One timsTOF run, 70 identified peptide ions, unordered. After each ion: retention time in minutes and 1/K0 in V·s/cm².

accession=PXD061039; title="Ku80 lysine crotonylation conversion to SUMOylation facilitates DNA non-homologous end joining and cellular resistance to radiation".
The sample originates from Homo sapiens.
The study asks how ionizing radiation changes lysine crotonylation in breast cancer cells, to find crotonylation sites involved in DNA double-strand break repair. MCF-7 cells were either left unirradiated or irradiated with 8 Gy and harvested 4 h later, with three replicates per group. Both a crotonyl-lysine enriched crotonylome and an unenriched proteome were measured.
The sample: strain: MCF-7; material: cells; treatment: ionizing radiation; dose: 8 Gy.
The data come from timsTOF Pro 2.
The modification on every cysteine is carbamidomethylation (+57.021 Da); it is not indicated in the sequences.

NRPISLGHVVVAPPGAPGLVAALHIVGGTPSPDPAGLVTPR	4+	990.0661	76.1	1.248
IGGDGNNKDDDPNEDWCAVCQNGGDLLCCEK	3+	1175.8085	46.3	1.053
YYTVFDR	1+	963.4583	25.2	1.251
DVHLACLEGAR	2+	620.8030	21.7	0.928
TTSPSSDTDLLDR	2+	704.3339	21.0	0.984
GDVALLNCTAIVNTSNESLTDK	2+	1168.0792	55.0	1.287
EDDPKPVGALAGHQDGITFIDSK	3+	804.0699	39.3	0.958
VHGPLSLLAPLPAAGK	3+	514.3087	52.7	0.844
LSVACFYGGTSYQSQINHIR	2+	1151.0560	45.6	1.353
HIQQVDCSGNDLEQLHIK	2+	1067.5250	25.6	1.210
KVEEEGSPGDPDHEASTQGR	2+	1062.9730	5.5	1.150
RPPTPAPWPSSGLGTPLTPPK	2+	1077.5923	47.2	1.216
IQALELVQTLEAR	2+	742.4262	67.1	1.025
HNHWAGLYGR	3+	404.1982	7.8	0.775
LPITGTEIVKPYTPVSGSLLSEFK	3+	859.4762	72.4	1.009
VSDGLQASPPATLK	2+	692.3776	24.2	0.997
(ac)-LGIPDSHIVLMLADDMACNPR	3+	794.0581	83.5	0.939
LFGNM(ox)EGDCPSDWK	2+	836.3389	32.9	1.038
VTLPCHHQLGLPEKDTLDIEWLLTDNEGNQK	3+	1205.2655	65.1	1.139
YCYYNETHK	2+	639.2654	5.7	0.946
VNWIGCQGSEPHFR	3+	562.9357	29.5	0.855
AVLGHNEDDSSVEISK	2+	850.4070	13.6	1.108
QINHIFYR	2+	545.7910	13.2	0.898
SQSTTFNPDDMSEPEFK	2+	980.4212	40.5	1.122
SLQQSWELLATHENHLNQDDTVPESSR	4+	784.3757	45.6	0.958
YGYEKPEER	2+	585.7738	5.4	0.935
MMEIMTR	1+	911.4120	21.0	1.249
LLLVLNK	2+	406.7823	36.5	0.781
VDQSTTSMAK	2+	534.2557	2.7	0.862
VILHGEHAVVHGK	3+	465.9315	3.7	0.806
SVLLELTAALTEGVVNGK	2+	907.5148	85.3	1.236
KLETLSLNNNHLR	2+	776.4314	15.6	1.095
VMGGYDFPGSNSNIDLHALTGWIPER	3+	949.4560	78.1	0.982
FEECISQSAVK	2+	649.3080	17.5	0.986
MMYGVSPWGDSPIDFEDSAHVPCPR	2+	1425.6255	67.1	1.344
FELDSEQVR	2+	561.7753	22.9	0.900
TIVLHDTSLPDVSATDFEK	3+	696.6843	68.0	0.869
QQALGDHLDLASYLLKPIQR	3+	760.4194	64.6	1.042
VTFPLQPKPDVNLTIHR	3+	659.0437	44.4	0.941
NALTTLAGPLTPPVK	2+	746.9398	55.7	1.043
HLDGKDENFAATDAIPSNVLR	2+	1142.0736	40.0	1.262
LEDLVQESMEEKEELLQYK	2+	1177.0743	57.4	1.290
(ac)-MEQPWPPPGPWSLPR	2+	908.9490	81.4	1.124
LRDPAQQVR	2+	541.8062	5.9	0.891
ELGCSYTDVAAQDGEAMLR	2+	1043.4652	49.9	1.196
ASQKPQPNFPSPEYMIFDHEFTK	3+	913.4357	56.4	1.002
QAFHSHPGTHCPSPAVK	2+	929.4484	4.3	1.134
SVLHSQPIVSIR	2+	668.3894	23.6	0.988
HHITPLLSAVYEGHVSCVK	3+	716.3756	30.4	1.025
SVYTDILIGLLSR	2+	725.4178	85.1	1.026
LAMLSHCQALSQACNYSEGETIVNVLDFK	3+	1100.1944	73.4	1.096
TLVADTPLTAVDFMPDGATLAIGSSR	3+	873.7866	81.7	1.113
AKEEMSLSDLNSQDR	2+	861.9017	18.9	1.079
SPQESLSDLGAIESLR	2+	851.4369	56.3	1.094
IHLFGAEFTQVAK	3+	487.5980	44.2	0.781
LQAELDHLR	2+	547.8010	15.6	0.888
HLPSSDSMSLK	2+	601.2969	11.7	0.936
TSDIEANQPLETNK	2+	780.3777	13.9	1.018
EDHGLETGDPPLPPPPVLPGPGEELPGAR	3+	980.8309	64.4	1.003
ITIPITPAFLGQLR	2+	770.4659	79.1	1.031
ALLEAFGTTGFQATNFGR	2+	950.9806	67.2	1.161
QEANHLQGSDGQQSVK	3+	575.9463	3.7	0.841
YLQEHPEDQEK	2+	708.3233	5.5	0.992
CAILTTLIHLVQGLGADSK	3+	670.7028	87.3	0.877
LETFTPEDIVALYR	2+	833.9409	76.0	1.086
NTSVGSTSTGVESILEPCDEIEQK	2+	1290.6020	50.8	1.278
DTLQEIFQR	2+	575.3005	47.2	0.898
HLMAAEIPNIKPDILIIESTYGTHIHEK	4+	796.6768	63.4	1.065
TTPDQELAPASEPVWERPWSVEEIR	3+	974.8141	63.9	0.987
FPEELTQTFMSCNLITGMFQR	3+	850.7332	84.8	1.039